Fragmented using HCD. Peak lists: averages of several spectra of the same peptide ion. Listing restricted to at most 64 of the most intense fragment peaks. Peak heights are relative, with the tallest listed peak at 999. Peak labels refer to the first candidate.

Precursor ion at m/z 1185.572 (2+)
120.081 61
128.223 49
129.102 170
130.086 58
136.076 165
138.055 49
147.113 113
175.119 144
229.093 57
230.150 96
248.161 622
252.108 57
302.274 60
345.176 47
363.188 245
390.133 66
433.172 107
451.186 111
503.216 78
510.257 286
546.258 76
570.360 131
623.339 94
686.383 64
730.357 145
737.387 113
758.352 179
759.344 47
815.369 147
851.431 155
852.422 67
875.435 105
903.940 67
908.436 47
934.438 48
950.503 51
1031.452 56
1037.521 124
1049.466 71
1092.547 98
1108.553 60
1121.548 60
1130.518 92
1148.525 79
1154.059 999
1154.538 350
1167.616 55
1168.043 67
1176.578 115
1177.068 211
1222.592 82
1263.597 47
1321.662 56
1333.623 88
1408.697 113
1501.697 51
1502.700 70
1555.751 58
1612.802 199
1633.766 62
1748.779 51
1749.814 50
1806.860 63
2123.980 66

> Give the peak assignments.
120.081 [F immonium] | 129.102 [y1-H2O] | 130.086 [y1-NH3] | 136.076 [Y immonium] | 147.113 [y1] | 229.093 [int. NN] | 230.150 [y2-H2O] | 248.161 [y2] | 252.108 [int. GHG] | 345.176 [y3-H2O] | 363.188 [y3] | 433.172 [b4-H2O] | 451.186 [b4] | 510.257 [y4] | 546.258 [b5-H2O] | 623.339 [y5] | 730.357 [a7] | 737.387 [y6] | 758.352 [b7] | 759.344 [b7 M+1] | 815.369 [b8] | 851.431 [y7] | 852.422 [y7 M+1] | 875.435 [y16++] | 903.940 [y17++] | 950.503 [y8] | 1031.452 [b10-H2O] | 1037.521 [y9] | 1049.466 [b10] | 1092.547 [y20++] | 1108.553 [y10] | 1130.518 [b11-H2O] | 1148.525 [b11] | 1176.578 [p-H2O++] | 1177.068 [p-NH3++] | 1222.592 [y11] | 1321.662 [y12] | 1333.623 [b13] | 1408.697 [y13] | 1501.697 [b15-H2O] | 1502.700 [b15-NH3] | 1555.751 [y14] | 1612.802 [y15] | 1633.766 [b16] | 1749.814 [y16] | 1806.860 [y17]

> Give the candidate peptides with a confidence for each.
ADYTLGHGFSVNASVNNLFDTK (confidence 99%)

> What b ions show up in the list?
b4, b7, b8, b10, b11, b13 and b16.

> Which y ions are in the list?
y1, y2, y3, y4, y5, y6, y7, y8, y9, y10, y11, y12, y13, y14, y15, y16, y17 and y20.

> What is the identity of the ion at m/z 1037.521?
m/z 1037.521 is assigned as y9, that is, the last 9 residues (SVNNLFDTK), charge 1+.